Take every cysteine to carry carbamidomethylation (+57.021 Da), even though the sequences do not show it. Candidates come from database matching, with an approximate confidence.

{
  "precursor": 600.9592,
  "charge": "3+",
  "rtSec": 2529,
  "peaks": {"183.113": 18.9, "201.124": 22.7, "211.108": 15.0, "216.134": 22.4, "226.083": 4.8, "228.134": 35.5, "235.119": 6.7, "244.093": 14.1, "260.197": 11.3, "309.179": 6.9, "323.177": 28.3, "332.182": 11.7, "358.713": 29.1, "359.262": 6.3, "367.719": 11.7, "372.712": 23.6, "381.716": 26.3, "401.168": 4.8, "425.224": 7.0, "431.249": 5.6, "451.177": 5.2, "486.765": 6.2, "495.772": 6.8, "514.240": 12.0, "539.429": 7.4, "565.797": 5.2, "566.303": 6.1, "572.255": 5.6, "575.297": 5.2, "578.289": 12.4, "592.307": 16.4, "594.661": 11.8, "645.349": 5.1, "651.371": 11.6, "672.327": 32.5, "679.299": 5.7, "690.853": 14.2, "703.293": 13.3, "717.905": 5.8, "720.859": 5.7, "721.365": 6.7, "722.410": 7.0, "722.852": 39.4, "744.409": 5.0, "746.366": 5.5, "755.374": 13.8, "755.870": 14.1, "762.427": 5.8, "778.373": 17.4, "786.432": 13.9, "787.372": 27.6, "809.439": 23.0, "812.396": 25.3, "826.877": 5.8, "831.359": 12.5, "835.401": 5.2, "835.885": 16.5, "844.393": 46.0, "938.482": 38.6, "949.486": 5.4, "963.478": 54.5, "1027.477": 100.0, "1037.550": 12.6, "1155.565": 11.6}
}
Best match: INETTSKPVQMM(ox)FMK
Est. probability: 80%
Other candidates: INETTSKPVQMMFM(ox)K 15%
Protein's organism: Homo sapiens
Explained peaks (first sequence): {"1027.477": "y8", "963.478": "y8-CH4SO", "844.393": "y14++", "722.852": "y12++", "228.134": "b2", "672.327": "y11++", "787.372": "y13++", "812.396": "y14-CH4SO++", "216.134": "internal SK", "778.373": "y13-H2O++", "835.885": "y14-NH3++", "211.108": "b2-NH3", "690.853": "y12-CH4SO++", "244.093": "internal NE", "755.870": "y13-CH4SO++ isotope", "755.374": "y13-CH4SO++", "703.293": "y5", "831.359": "y6", "578.289": "y9++", "514.240": "y8++", "1155.565": "y9", "425.224": "y3", "572.255": "y4", "835.401": "y14-H2O++", "226.083": "internal NE-H2O"}

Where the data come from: Derived from Homo sapiens. Recorded for this sample: material: exosomes (extracellular vesicles) from AML blasts; clinical group: acute myeloid leukemia; method: LC-MS/MS, Q Exactive. Cleaved with trypsin. Fragmentation technique: HCD.